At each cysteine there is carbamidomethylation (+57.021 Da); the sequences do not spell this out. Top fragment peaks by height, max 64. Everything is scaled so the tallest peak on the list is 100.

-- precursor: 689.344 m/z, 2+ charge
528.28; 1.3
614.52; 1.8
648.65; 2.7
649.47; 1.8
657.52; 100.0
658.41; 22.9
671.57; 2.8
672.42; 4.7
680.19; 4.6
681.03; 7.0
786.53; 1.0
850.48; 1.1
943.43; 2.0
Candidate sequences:
1) LREETNAEM[Oxidation]LR	possible
Precursor neutral mass: 1376.673 Da
Peak identities: 528.28 (b4+), 680.19 (precursor-H2O++), 943.43 (b8+)

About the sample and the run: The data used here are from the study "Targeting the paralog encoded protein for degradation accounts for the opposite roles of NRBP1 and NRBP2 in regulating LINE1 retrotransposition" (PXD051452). The sample material stems from Homo sapiens. Peptides were generated by digestion with trypsin. Low-resolution MS/MS; allow 0.5 m/z on fragment masses.